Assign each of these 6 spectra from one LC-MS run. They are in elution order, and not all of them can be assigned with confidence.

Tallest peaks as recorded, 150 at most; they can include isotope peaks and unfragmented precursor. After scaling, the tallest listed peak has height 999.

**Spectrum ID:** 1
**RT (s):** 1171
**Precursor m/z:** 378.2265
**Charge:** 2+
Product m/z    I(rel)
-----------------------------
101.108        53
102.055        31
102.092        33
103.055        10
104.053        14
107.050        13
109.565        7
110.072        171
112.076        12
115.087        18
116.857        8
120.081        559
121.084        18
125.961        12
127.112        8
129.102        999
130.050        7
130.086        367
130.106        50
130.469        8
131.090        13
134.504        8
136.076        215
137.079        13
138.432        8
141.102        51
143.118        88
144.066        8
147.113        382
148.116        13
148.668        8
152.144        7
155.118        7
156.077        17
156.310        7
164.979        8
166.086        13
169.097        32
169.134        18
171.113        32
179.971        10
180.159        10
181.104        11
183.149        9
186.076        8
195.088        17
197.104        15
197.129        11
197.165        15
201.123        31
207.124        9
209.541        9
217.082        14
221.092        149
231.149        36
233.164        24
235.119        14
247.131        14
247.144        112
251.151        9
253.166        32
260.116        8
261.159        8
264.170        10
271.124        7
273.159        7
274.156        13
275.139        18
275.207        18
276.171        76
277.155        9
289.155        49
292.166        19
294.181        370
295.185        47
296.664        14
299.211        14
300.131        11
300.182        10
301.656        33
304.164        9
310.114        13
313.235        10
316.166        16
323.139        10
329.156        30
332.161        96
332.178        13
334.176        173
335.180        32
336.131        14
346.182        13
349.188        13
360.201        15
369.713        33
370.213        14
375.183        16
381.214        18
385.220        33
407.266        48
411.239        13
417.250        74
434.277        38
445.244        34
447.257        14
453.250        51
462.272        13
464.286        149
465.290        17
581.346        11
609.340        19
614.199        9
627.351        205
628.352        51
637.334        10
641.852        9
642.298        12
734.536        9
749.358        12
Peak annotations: immonium K = 101.108, immonium F = 120.081, immonium F 13C = 121.084, y1-H2O = 129.102, y1-NH3 = 130.086, y1-H2O 13C = 130.106, y1-NH3 13C = 131.090, y1 = 147.113, y1 13C = 148.116, a2 = 169.134, b2 = 197.129, b3-H2O = 276.171, y2-NH3 = 277.155, internal PPP = 292.166, b3 = 294.181, b3 13C = 295.185, internal PAF = 316.166, precursor-NH3++ = 369.713, precursor-NH3++ 13C = 370.213, a5 = 434.277, y4-NH3 = 445.244, b5 = 462.272, a6 = 581.346, b6 = 609.340
First choice: VPPPAFK
Estimated confidence: long shot, 35%
Alternatives: none
Precursor neutral mass: 754.438 Da

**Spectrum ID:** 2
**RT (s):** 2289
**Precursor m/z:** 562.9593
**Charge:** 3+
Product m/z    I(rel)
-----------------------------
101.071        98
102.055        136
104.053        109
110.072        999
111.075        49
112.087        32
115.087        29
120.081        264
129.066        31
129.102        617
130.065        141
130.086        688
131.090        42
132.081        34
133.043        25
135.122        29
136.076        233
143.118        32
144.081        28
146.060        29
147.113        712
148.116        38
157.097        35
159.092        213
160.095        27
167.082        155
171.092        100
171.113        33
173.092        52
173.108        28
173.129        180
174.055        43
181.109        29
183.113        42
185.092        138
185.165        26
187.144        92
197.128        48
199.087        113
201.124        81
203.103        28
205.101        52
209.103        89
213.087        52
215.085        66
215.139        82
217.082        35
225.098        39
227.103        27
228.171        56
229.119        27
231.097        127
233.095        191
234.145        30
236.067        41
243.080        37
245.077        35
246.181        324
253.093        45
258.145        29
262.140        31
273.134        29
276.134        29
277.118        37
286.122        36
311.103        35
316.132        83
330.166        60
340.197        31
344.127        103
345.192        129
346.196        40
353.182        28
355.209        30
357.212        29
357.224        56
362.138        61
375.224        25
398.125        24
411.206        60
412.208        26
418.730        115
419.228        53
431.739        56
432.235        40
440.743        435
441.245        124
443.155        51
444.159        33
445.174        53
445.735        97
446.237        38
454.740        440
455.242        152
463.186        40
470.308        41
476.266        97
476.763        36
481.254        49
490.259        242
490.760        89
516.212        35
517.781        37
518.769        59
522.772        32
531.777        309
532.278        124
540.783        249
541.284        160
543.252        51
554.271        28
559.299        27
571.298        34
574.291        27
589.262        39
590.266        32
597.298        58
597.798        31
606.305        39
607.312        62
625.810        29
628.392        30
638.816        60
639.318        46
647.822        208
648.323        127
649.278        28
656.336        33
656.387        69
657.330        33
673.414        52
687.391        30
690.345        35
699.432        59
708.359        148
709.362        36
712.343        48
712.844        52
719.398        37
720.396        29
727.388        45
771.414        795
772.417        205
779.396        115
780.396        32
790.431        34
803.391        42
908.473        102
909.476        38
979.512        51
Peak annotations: immonium E = 102.055, immonium M = 104.053, immonium H = 110.072, immonium H 13C = 111.075, immonium R-NH3 = 112.087, y1-H2O = 129.102, y1-NH3 = 130.086, y1-NH3 13C = 131.090, y1 = 147.113, y1 13C = 148.116, immonium W = 159.092, immonium W 13C = 160.095, internal AT = 173.092, a2 = 173.129, internal HA-CO = 181.109, b2-H2O = 183.113, b2 = 201.124, internal TE-CO = 203.103, internal TM-CO = 205.101, internal HA = 209.103, internal TE-H2O = 213.087, internal TM-H2O = 215.085, internal DH-CO = 225.098, y2-H2O = 228.171, internal EV = 229.119, internal TE = 231.097, internal TM = 233.095, y2 = 246.181, internal DH = 253.093, internal TEV = 330.166, b3-NH3 = 340.197, internal MTE-H2O = 344.127, y3-H2O = 357.212, b3 = 357.224, internal MTE = 362.138, y3 = 375.224, b7-H2O++ = 445.735, b7-H2O++ 13C = 446.237, b7++ = 454.740, b7++ 13C = 455.242, internal TMTE = 463.186, b4 = 470.308, y4 = 476.266, b8-H2O++ = 481.254, b8++ = 490.259, b8++ 13C = 490.760, b9-H2O++ = 531.777, b9-H2O++ 13C = 532.278, b9++ = 540.783, b9++ 13C = 541.284, internal RLWD = 571.298, b10-H2O++ = 597.298, b10-H2O++ 13C = 597.798, b10++ = 606.305, y5 = 607.312, a5 = 628.392, b11-H2O++ = 647.822, b11-H2O++ 13C = 648.323, b5 = 656.387, y6-H2O = 690.345, y6 = 708.359, y6 13C = 709.362, b12-H2O++ = 712.343, b12-H2O++ 13C = 712.844, b6 = 771.414, b6 13C = 772.417, y7 = 779.396, y7 13C = 780.396, b7 = 908.473, b7 13C = 909.476, b8 = 979.512
First choice: TVRLWDHATMTEVK
Estimated confidence: near certain, 99%
Alternatives: none
Formula: C74H119N21O22S
Protein: Serine-threonine kinase receptor-associated protein (Strap, Q9Z1Z2)
Location: 165-178
Species: Mus musculus
Precursor neutral mass: 1685.856 Da

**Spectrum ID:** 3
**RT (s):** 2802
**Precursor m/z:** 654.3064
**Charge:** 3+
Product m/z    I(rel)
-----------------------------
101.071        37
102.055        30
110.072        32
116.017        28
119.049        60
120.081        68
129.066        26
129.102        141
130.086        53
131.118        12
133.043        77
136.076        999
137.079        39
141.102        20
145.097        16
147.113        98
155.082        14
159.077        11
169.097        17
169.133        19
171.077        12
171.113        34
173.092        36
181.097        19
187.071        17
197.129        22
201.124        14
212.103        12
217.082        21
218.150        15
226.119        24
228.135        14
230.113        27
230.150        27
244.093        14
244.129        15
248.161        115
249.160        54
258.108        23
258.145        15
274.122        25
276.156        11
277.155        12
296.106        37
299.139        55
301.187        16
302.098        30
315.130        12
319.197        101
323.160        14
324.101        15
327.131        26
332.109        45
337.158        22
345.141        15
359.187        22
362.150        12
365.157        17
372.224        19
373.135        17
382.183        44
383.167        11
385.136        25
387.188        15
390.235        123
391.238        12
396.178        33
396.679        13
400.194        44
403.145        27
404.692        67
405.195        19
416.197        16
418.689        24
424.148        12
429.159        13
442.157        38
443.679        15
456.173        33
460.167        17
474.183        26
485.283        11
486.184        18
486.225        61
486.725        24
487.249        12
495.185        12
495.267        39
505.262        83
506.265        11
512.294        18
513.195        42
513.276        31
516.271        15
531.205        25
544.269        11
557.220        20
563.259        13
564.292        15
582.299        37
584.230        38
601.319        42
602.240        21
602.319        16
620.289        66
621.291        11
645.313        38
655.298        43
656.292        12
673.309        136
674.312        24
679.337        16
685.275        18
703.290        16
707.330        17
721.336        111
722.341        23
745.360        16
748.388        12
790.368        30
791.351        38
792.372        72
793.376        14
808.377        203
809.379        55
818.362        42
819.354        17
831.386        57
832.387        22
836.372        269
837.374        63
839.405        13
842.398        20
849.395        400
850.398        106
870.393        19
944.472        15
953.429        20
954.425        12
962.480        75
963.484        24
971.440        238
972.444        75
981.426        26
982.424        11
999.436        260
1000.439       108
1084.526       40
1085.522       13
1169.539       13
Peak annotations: internal GA-CO = 101.071, a1 = 102.055, internal GA = 129.066, y1-H2O = 129.102, y1-NH3 = 130.086, immonium C(cam) = 133.043, immonium Y = 136.076, immonium Y 13C = 137.079, internal AT-CO = 145.097, y1 = 147.113, internal AT-H2O = 155.082, internal DA-CO = 159.077, internal IG = 171.113, internal AT = 173.092, internal DA = 187.071, internal GAT-H2O = 212.103, internal TD = 217.082, internal GAT = 230.113, y2-H2O = 230.150, b2 = 244.093, y5-H2O++ = 244.129, y2 = 248.161, internal YI-CO = 249.160, internal DAA = 258.108, internal LC[Carbamidomethyl] = 274.122, internal YI = 277.155, internal C[Carbamidomethyl]Y-CO = 296.106, internal YY-CO = 299.139, y3-H2O = 301.187, internal DDA = 302.098, y3 = 319.197, internal C[Carbamidomethyl]Y = 324.101, internal YY = 327.131, internal TDD = 332.109, b5++ = 337.158, internal GATD = 345.141, y4-H2O = 372.224, internal DDAA = 373.135, b3-H2O = 382.183, b3-NH3 = 383.167, y4 = 390.235, y4 13C = 391.238, b3 = 400.194, internal ATDD = 403.145, y9-H2O++ = 416.197, b6++ = 418.689, a4 = 485.283, y5-H2O = 487.249, b4-H2O = 495.267, y5 = 505.262, y5 13C = 506.265, b4 = 513.276, internal NRLC[Carbamidomethyl] = 544.269, y6 = 620.289, y6 13C = 621.291, a5 = 645.313, b5 = 673.309, b5 13C = 674.312, y7 = 721.336, y7 13C = 722.341, y8 = 792.372, y8 13C = 793.376, a6 = 808.377, a6 13C = 809.379, b6-H2O = 818.362, y9-H2O = 831.386, y9-H2O 13C = 832.387, b6 = 836.372, b6 13C = 837.374, y9 = 849.395, y9 13C = 850.398, y10-H2O = 944.472, y10 = 962.480, y10 13C = 963.484, a7 = 971.440, a7 13C = 972.444, b7-H2O = 981.426, b7-H2O 13C = 982.424, b7 = 999.436, b7 13C = 1000.439, b9 = 1169.539
First choice: ENRLC[Carbamidomethyl]YYIGATDDAATK
Estimated confidence: near certain, 99%
Alternatives: none
Formula: C83H129N23O30S
Protein: Mesencephalic astrocyte-derived neurotrophic factor (Manf, Q9CXI5)
Location: 68-84
Species: Mus musculus
Precursor neutral mass: 1959.897 Da

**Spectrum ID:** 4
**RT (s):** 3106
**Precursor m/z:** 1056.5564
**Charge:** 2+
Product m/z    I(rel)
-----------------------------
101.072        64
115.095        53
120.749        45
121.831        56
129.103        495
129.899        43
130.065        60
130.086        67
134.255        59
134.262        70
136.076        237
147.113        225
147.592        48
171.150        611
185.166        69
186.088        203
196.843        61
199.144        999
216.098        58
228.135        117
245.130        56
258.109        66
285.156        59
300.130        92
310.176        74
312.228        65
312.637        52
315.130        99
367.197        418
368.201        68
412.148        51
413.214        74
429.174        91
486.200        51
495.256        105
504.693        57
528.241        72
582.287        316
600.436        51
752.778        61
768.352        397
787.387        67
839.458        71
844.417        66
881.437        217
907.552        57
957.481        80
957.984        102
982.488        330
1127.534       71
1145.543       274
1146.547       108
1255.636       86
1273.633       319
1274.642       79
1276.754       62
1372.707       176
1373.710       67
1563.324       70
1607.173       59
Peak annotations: immonium Q = 101.072, y1-H2O = 129.103, y1-NH3 = 130.086, immonium Y = 136.076, y1 = 147.113, a2 = 171.150, internal GQ = 186.088, b2 = 199.144, internal SQ = 216.098, internal IN = 228.135, internal QE = 258.109, internal ING = 285.156, internal NGQ = 300.130, y2 = 310.176, b3 = 312.228, internal GQE = 315.130, y3 = 367.197, y3 13C = 368.201, internal INGQ = 413.214, internal NGQE = 429.174, y4 = 495.256, y5 = 582.287, y7 = 768.352, b8 = 839.458, y8 = 881.437, y17++ = 957.481, y17++ 13C = 957.984, y9 = 982.488, y10-H2O = 1127.534, y10 = 1145.543, y10 13C = 1146.547, y11-H2O = 1255.636, y11 = 1273.633, y11 13C = 1274.642, y12 = 1372.707, y12 13C = 1373.710
First choice: VVINGQEVKYTLGESQGYK
Estimated confidence: near certain, 99%
Alternatives: none
Formula: C94H150N24O31
Protein: Leukotriene A-4 hydrolase (Lta4h, P24527)
Location: 65-83
Species: Mus musculus
Precursor neutral mass: 2111.098 Da

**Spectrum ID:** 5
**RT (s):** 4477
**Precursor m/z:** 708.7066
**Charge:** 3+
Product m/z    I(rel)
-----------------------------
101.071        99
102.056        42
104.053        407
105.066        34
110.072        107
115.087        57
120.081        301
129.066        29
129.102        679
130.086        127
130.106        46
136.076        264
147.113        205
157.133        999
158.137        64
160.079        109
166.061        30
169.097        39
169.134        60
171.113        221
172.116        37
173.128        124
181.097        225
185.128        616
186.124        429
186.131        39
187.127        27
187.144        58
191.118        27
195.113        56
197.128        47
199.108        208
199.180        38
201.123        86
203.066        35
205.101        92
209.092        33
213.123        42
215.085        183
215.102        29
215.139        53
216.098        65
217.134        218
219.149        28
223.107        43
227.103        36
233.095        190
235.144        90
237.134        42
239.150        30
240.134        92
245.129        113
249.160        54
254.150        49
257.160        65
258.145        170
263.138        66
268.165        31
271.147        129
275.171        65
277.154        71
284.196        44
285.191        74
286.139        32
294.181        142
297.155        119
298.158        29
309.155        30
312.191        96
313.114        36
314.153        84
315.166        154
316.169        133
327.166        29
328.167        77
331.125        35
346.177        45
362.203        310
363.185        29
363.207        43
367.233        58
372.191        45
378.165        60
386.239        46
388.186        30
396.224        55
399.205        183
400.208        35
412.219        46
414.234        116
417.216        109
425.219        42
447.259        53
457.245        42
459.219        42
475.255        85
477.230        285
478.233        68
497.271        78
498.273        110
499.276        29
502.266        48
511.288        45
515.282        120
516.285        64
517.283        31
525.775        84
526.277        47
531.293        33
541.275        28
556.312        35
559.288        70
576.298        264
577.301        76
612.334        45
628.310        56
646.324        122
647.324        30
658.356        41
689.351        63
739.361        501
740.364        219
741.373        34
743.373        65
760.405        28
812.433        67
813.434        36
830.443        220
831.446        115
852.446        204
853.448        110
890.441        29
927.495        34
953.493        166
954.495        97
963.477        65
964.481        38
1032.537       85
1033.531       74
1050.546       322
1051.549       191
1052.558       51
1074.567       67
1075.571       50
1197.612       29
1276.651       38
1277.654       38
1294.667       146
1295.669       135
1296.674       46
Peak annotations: immonium Q = 101.071, immonium E = 102.056, immonium M = 104.053, immonium F = 120.081, y1-H2O = 129.102, y1-NH3 = 130.086, y1-H2O 13C = 130.106, immonium Y = 136.076, y1 = 147.113, a2 = 157.133, a2 13C = 158.137, internal PT-CO = 171.113, internal PT-CO 13C = 172.116, internal TV-CO = 173.128, internal PT-H2O = 181.097, b2 = 185.128, internal GK = 186.124, b2 13C = 186.131, internal GK 13C = 187.127, internal TI-CO = 187.144, internal TI-H2O = 197.128, internal PT = 199.108, internal TV = 201.123, internal DS = 203.066, internal MT-CO = 205.101, internal EP-H2O = 209.092, internal MT-H2O = 215.085, internal VD = 215.102, internal TI = 215.139, internal SQ = 216.098, internal PF-CO = 217.134, internal EP = 227.103, internal MT = 233.095, internal YV-CO = 235.144, internal PF = 245.129, internal IY-CO = 249.160, y2-H2O = 257.160, y2-NH3 = 258.145, internal YV = 263.138, y2 = 275.171, internal IY = 277.154, internal VGK = 285.191, internal PTI-H2O = 294.181, internal GKE-H2O = 297.155, internal GKE-H2O 13C = 298.158, internal PTI = 312.191, internal DSQ-H2O = 313.114, internal GKE = 315.166, internal LMT-H2O = 328.167, internal DSQ = 331.125, internal LMT = 346.177, y3 = 362.203, y3 13C = 363.207, internal YVD = 378.165, internal TVGK = 386.239, b4-H2O = 399.205, b4-H2O 13C = 400.208, internal GKEP = 412.219, internal VGKE = 414.234, b4 = 417.216, y4-H2O = 459.219, internal PTIY = 475.255, y4 = 477.230, y4 13C = 478.233, b5-H2O = 498.273, b5-H2O 13C = 499.276, internal KEPF = 502.266, y9++ = 525.775, y9++ 13C = 526.277, internal PFPTI = 556.312, y5 = 576.298, y5 13C = 577.301, internal PTIYVD = 689.351, y6 = 739.361, y6 13C = 740.364, y6 13C2 = 741.373, b8-H2O = 812.433, b8-H2O 13C = 813.434, b8 = 830.443, b8 13C = 831.446, y7 = 852.446, y7 13C = 853.448, b9 = 927.495, y8 = 953.493, y8 13C = 954.495, y9-H2O = 1032.537, y9-H2O 13C = 1033.531, y9 = 1050.546, y9 13C = 1051.549, y9 13C2 = 1052.558, b10 = 1074.567, b10 13C = 1075.571, y10 = 1197.612, y11-H2O = 1276.651, y11-H2O 13C = 1277.654, y11 = 1294.667, y11 13C = 1295.669, y11 13C2 = 1296.674
First choice: ALMTVGKEPFPTIYVDSQK
Estimated confidence: near certain, 99%
Alternatives: none
Formula: C97H154N22O29S
Protein: Asparagine--tRNA ligase, cytoplasmic (Nars1, Q8BP47)
Location: 43-61
Species: Mus musculus
Precursor neutral mass: 2123.098 Da

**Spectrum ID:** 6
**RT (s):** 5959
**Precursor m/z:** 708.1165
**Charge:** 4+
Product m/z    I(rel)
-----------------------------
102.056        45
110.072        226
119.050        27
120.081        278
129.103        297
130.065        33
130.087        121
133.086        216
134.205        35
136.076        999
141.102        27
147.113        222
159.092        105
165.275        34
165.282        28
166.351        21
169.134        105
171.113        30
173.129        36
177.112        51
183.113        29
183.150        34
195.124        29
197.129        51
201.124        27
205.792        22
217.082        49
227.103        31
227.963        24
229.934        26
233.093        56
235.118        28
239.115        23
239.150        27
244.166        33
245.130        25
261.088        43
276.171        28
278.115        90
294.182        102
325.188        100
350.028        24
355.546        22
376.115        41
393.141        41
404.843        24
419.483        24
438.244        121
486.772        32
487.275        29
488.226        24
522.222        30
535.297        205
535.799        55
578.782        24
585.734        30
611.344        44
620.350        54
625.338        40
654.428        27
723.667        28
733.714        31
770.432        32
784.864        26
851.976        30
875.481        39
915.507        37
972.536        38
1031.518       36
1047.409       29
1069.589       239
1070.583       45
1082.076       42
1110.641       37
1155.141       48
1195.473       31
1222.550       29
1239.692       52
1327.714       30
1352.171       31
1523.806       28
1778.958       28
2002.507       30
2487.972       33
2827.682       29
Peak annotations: immonium E = 102.056, immonium H = 110.072, immonium F = 120.081, y1-H2O = 129.103, y1-NH3 = 130.087, immonium Y = 136.076, y1 = 147.113, internal PV-CO = 169.134, internal VT-CO = 173.129, internal VT-H2O = 183.113, internal PV = 197.129, internal VT = 201.124, internal EP = 227.103, internal PH = 235.118, internal LM = 245.130, b2-NH3 = 261.088, y2-H2O = 276.171, b2 = 278.115, y2 = 294.182, internal PVQ = 325.188, b3-NH3 = 376.115, b3 = 393.141, y7++ = 438.244, y8++ = 486.772, y8++ 13C = 487.275, y9++ = 535.297, y9++ 13C = 535.799, y5 = 625.338, y7 = 875.481, y8 = 972.536, y9 = 1069.589
First choice: YNDEPVQIRVTMGKEPPHLMSIFK
Estimated confidence: very likely, 90%
Alternatives: none
Formula: C127H201N33O36S2
Protein: Villin-1 (Vil1, Q62468)
Location: 470-493
Species: Mus musculus
Precursor neutral mass: 2828.437 Da

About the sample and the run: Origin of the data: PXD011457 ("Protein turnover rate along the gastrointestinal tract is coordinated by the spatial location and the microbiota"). Sample from Mus musculus. Experimental condition: fraction: SAX fraction pH 3. Cleaved with trypsin. Precursor fragmentation: HCD.